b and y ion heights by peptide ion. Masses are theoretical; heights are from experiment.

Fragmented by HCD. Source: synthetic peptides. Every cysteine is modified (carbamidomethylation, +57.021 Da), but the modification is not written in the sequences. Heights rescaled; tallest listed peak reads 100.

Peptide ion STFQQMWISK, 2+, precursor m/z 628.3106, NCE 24
147.113 57 y(1)
189.087 36 b(2)
234.145 81 y(2)
347.229 38 y(3)
534.271 100 y(8)(2+)
664.349 50 y(5)
792.407 96 y(6)
909.392 16 b(7)
920.466 89 y(7)
1022.476 14 b(8)
1067.534 90 y(8)

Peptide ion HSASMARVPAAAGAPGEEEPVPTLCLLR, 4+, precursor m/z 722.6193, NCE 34
175.119 11 y(1)
225.098 15 b(2)
288.203 2 y(2)
296.135 3 b(3)
383.167 1 b(4)
384.198 1 b(12)(3+)
401.287 2 y(3)
420.711 1 b(8)(2+)
436.755 45 y(7)(2+)
504.756 2 b(10)(2+)
514.208 6 b(5)
534.815 2 y(9)(2+)
540.274 10 b(11)(2+)
561.318 9 y(4)
575.793 8 b(12)(2+)
604.304 39 b(13)(2+)
639.822 63 b(14)(2+)
674.402 11 y(5)
688.349 2 b(15)(2+)
716.859 7 b(16)(2+)
741.346 3 b(7)
768.411 3 y(22)(3+)
775.449 12 y(6)
781.381 12 b(17)(2+)
840.414 5 b(8)
845.902 11 b(18)(2+)
872.502 100 y(7)
910.423 15 b(19)(2+)
971.571 5 y(8)
1008.484 3 b(21)(2+)
1008.504 3 b(10)
1068.623 40 y(9)
1079.542 3 b(11)
1150.579 3 b(12)
1197.666 3 y(10)
1207.600 4 b(13)
1278.637 23 b(14)

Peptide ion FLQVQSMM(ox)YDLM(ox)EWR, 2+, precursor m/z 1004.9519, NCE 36
175.119 27 y(1)
261.160 66 b(2)
361.198 56 y(2)
389.218 100 b(3)
488.287 10 b(4)
490.241 18 y(3)
637.276 9 y(4)
750.360 29 y(5)
865.387 16 y(6)
1028.451 16 y(7)
1175.486 4 y(8)
1521.617 3 y(11)

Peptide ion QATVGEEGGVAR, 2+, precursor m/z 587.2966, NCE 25
175.119 6 y(1)
200.103 29 b(2)
246.156 9 y(2)
301.151 9 b(3)
437.225 6 y(9)(2+)
459.267 15 y(5)
588.310 35 y(6)
717.353 15 y(7)
774.374 100 y(8)
873.442 27 y(9)
974.490 33 y(10)

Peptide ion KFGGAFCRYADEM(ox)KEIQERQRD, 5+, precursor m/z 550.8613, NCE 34
134.045 7 y(1)
276.171 7 b(2)
287.656 15 y(4)(2+)
290.146 3 y(2)
333.192 1 b(3)
352.178 3 y(5)(2+)
390.214 1 b(4)
401.214 7 y(9)(3+)
416.207 7 y(6)(2+)
418.204 6 y(3)
450.226 20 y(10)(3+)
461.251 5 b(5)
462.729 3 b(8)(2+)
472.749 56 y(7)(2+)
493.240 7 y(11)(3+)
531.583 2 y(12)(3+)
537.270 100 y(8)(2+)
555.262 1 y(13)(3+)
574.306 1 y(4)
579.779 3 b(10)(2+)
601.318 61 y(9)(2+)
609.616 1 y(14)(3+)
637.293 26 b(11)(2+)
661.650 2 y(15)(3+)
674.836 4 y(10)(2+)
701.814 11 b(12)(2+)
714.993 10 y(16)(3+)
739.357 7 y(11)(2+)
764.016 11 y(17)(3+)
768.350 2 b(7)
787.695 9 y(18)(3+)
796.870 3 y(12)(2+)
806.702 11 y(19)(3+)
821.051 2 b(20)(3+)
825.710 30 y(20)(3+)

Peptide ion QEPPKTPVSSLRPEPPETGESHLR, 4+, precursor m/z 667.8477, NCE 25
175.119 2 y(1)
256.651 2 y(4)(2+)
258.108 16 b(2)
288.203 2 y(2)
349.683 4 y(6)(2+)
400.206 11 y(7)(2+)
512.294 4 y(4)
548.630 2 b(15)(3+)
561.781 3 y(10)(2+)
641.337 6 y(5)
663.345 100 y(18)(3+)
697.027 4 y(19)(3+)
698.358 11 y(6)
772.077 5 y(21)(3+)
773.915 7 b(14)(2+)
799.406 12 y(7)
804.427 45 y(22)(3+)
896.453 6 y(16)(2+)
935.489 5 b(17)(2+)
994.513 3 y(18)(2+)

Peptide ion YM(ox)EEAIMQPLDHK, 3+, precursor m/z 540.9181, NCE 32
147.113 14 y(1)
284.172 35 y(2)
305.171 13 y(5)(2+)
311.106 12 b(2)
399.199 11 y(3)
434.721 1 y(7)(2+)
440.149 10 b(3)
512.283 7 y(4)
526.781 1 y(9)(2+)
569.191 12 b(4)
609.336 100 y(5)
640.228 28 b(5)
655.824 1 y(11)(2+)
737.394 4 y(6)
753.312 27 b(6)
868.435 22 y(7)
884.353 3 b(7)
981.519 2 y(8)
1052.556 2 y(9)

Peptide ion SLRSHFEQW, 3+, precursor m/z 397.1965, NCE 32
201.123 3 b(2)
205.097 15 y(1)
291.161 28 b(5)(2+)
357.224 11 b(3)
364.696 20 b(6)(2+)
429.217 14 b(7)(2+)
444.257 9 b(4)
493.246 4 b(8)(2+)
581.315 100 b(5)
728.384 10 b(6)
857.426 11 b(7)

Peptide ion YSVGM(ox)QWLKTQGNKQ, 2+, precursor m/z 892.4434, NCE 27
147.076 100 y(1)
251.103 23 b(2)
275.171 44 y(2)
389.214 14 y(3)
446.236 48 y(4)
554.228 29 b(5)
574.294 13 y(5)
675.342 64 y(6)
682.286 14 b(6)
689.351 8 y(11)(2+)
717.862 71 y(12)(2+)
755.361 20 b(13)(2+)
767.396 66 y(13)(2+)
803.437 73 y(7)
810.912 75 y(14)(2+)
868.366 16 b(7)
916.521 50 y(8)
981.450 18 b(8)
1102.600 40 y(9)
1109.545 12 b(9)
1210.593 13 b(10)
1230.659 25 y(10)
1338.651 26 b(11)
1395.673 9 b(12)
1434.716 16 y(12)
1509.715 16 b(13)

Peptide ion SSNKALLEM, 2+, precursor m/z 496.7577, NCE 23
150.058 74 y(1)
175.071 14 b(2)
279.101 33 y(2)
357.711 8 b(7)(2+)
392.185 13 y(3)
417.209 6 b(4)
422.232 32 b(8)(2+)
453.242 2 y(8)(2+)
488.246 25 b(5)
576.306 4 y(5)
601.330 42 b(6)
704.401 8 y(6)
714.414 96 b(7)
818.444 23 y(7)
843.457 100 b(8)
905.476 3 y(8)

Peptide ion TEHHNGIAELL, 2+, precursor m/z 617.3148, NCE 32
132.102 17 y(1)
231.098 3 b(2)
245.186 32 y(2)
338.644 15 b(6)(2+)
368.156 5 b(3)
374.229 2 y(3)
395.186 27 b(7)(2+)
430.704 55 b(8)(2+)
495.225 100 b(9)(2+)
505.215 9 b(4)
551.767 16 b(10)(2+)
619.258 11 b(5)
676.280 24 b(6)
789.364 33 b(7)
860.401 30 b(8)
989.444 78 b(9)
1003.532 3 y(9)
1102.528 8 b(10)

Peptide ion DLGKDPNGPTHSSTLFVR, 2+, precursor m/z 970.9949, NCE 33
175.119 35 y(1)
229.118 11 b(2)
274.187 7 y(2)
286.140 3 b(3)
414.235 18 b(4)
421.256 12 y(3)
529.262 66 b(5)
534.340 6 y(4)
572.809 5 y(10)(2+)
601.320 16 y(11)(2+)
635.388 5 y(5)
658.341 12 y(12)(2+)
706.868 100 y(13)(2+)
722.420 15 y(6)
740.357 4 b(7)
764.381 19 y(14)(2+)
809.452 28 y(7)
828.429 8 y(15)(2+)
856.939 20 y(16)(2+)
913.481 25 y(17)(2+)
946.510 21 y(8)
1047.558 5 y(9)
1144.611 26 y(10)
1201.632 25 y(11)
1315.675 7 y(12)
1412.728 54 y(13)
1527.755 4 y(14)